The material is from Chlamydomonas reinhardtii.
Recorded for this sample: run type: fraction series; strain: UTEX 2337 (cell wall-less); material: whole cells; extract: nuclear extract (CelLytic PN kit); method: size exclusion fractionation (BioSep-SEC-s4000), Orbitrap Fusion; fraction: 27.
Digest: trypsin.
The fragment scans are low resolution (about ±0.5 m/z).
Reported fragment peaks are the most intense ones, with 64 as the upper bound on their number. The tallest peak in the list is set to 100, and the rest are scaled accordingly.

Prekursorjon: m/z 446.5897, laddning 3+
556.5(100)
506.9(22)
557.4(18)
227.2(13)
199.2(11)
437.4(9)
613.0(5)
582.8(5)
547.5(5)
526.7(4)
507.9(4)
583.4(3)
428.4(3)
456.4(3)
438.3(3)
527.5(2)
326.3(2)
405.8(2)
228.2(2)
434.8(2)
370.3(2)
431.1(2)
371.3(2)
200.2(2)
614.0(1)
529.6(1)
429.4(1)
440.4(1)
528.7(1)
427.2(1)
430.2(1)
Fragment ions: y8++ 405.8, y9++ 456.4, y10++ 506.9, y11++ 556.5, y12++ 613.0, b2+ 227.2, b3+ 326.3, a2+ 199.2
Top hit: LLVTTAGAVEHAR
Confidence: secure, 99%
Could also be: none close
Mods: none; Theoretical neutral mass: 1336.7463 Da; Precursor error: +0.7 ppm; From protein: Uncharacterized protein (CHLRE_06g293516v5, A0A2K3DQF4); Taxon: Chlamydomonas reinhardtii; Observed mass: 1336.747 Da; Residues whose order the peaks leave open: A6-R13